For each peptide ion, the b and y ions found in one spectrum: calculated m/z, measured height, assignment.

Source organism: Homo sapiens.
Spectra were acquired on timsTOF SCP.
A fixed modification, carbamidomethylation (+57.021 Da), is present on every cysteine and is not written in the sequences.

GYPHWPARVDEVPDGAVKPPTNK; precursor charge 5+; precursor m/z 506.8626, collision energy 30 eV
278.66 <31> = y5++;
456.27 <57> = y9++;
459.26 <39> = y4;
556.31 <90> = y5;
641.28 <66> = b5;
684.40 <100> = y6

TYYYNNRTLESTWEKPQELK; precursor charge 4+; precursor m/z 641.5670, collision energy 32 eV
389.24 <63> = y3;
436.25 <100> = y7++;
614.35 <72> = y5;
742.45 <36> = y6;
871.49 <25> = y7;
987.01 <23> = y16++;
1076.48 <37> = b8

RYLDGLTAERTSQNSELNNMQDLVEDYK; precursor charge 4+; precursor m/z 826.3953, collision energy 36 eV
425.20 <48> = y3;
441.22 <61> = y7++;
505.25 <67> = y8++;
554.25 <33> = y4;
627.79 <88> = y10++;
653.31 <55> = y5;
746.38 <85> = b13++;
766.40 <42> = y6;
803.40 <42> = b14++;
846.92 <47> = b15++;
881.43 <100> = y7;
911.44 <35> = b16++;
967.98 <65> = b17++;
1009.48 <33> = y8;
1025.00 <29> = b18++;
1082.02 <8> = b19++;
1140.52 <35> = y9;
1142.53 <53> = y19++

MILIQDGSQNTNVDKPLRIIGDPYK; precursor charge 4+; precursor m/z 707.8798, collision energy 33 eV
245.13 <65> = b2;
358.22 <46> = b3;
407.23 <58> = y3;
586.35 <74> = y10++;
599.36 <82> = b5;
650.39 <100> = y11++;
771.41 <56> = b7;
858.44 <50> = b8;
986.04 <89> = y17++;
986.50 <18> = b9;
1115.58 <53> = y20++

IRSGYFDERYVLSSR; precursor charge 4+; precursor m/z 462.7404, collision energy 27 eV
262.15 <30> = y2;
270.19 <51> = b2;
289.16 <48> = b5++;
349.18 <73> = y3;
414.25 <49> = b4;
440.75 <54> = y7++;
462.27 <74> = y4;
505.27 <81> = y8++;
561.34 <43> = y5;
562.78 <82> = b9++;
562.79 <100> = y9++;
577.31 <53> = b5;
636.32 <27> = y10++;
724.38 <28> = b6;
724.40 <32> = y6;
968.45 <30> = b8

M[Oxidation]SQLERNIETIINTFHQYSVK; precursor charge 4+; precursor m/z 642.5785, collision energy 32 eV
333.21 <58> = y3;
363.13 <65> = b3;
381.20 <92> = y6++;
438.21 <92> = b7++;
494.75 <100> = b8++;
496.28 <35> = y4;
505.26 <38> = y8++;
675.36 <26> = y11++;
725.89 <37> = y12++;
761.39 <26> = y6;
790.41 <53> = y13++;
875.40 <85> = b7;
1009.51 <40> = y8;
1123.55 <49> = y9

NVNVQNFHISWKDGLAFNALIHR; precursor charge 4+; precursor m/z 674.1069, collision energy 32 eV
328.16 <60> = b3;
425.26 <67> = y3;
427.23 <62> = b4;
435.75 <100> = y7++;
556.32 <52> = y10++;
609.38 <56> = y5;
723.43 <48> = y6;
814.44 <56> = y14++;
870.49 <34> = y7;
870.98 <70> = y15++;
941.53 <40> = y8;
1013.04 <63> = y17++;
1078.54 <72> = b19++;
1111.64 <32> = y10;
1134.10 <61> = y19++

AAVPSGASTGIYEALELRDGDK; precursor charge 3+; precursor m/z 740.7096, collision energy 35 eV
242.15 <58> = b3;
319.16 <17> = y3;
339.20 <33> = b4;
352.19 <49> = y6++;
416.71 <52> = y7++;
426.23 <59> = b5;
434.19 <28> = y4;
508.77 <43> = y9++;
573.29 <33> = y10++;
590.29 <20> = y5;
654.83 <23> = y11++;
703.37 <18> = y6;
711.37 <38> = y12++;
739.88 <44> = y13++;
742.37 <34> = b9;
790.40 <17> = y14++;
799.39 <24> = b10;
832.42 <25> = y7;
833.92 <34> = y15++;
869.44 <45> = y16++;
897.95 <31> = y17++;
941.46 <54> = y18++;
945.50 <40> = y8;
989.99 <100> = y19++;
1016.54 <37> = y9;
1039.52 <25> = y20++

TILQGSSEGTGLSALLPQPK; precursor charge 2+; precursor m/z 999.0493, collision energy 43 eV
244.17 <45> = y2;
328.22 <54> = b3;
372.22 <58> = y3;
456.28 <61> = b4;
469.28 <100> = y4;
513.30 <45> = b5;
582.36 <43> = y5;
600.34 <37> = b6;
687.37 <42> = b7;
695.45 <11> = y6;
766.48 <45> = y7;
816.41 <38> = b8;
853.51 <47> = y8;
873.43 <28> = b9;
966.60 <33> = y9;
974.48 <45> = b10;
1023.62 <26> = y10;
1124.67 <41> = y11;
1144.58 <30> = b12;
1181.69 <6> = y12;
1310.73 <56> = y13

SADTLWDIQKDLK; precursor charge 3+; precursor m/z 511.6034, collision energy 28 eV
260.20 <64> = y2;
274.10 <61> = b3;
375.22 <57> = y3;
488.24 <57> = b5;
503.32 <38> = y4;
523.29 <100> = y8++;
579.83 <75> = y9++;
631.38 <51> = y5;
687.87 <88> = y11++;
723.39 <89> = y12++;
744.46 <41> = y6;
859.49 <33> = y7;
1045.57 <34> = y8

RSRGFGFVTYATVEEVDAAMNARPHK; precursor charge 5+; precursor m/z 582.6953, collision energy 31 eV
381.22 <10> = y3;
454.25 <82> = b8++;
498.26 <76> = y9++;
504.77 <78> = b9++;
555.78 <48> = y10++;
586.30 <100> = b10++;
605.31 <43> = y11++;
621.82 <59> = b11++;
672.35 <48> = b12++;
722.41 <47> = y6;
734.35 <34> = y13++;
850.92 <42> = b15++;
853.45 <56> = y7

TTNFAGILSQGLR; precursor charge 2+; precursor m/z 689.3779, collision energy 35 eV
317.15 <76> = b3;
464.21 <100> = b4;
473.28 <48> = y4;
535.25 <47> = b5;
560.32 <84> = y5;
592.27 <57> = b6;
673.40 <70> = y6;
705.36 <43> = b7;
786.48 <71> = y7;
818.44 <35> = b8;
843.50 <95> = y8;
905.47 <89> = b9;
914.54 <69> = y9;
1061.61 <66> = y10;
1175.65 <73> = y11

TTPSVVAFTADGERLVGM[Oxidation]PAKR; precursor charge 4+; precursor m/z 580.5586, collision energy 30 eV
303.21 <84> = y2;
338.18 <6> = y6++;
471.30 <62> = y4;
486.26 <40> = b5;
522.31 <100> = y9++;
586.83 <67> = y10++;
615.34 <78> = y11++;
618.34 <56> = y5;
656.36 <61> = b7;
672.86 <49> = y12++;
675.36 <59> = y6;
708.37 <59> = y13++;
758.90 <56> = y14++;
832.43 <66> = y15++;
867.95 <66> = y16++;
917.49 <43> = y17++;
975.51 <32> = b10;
1010.54 <62> = y19++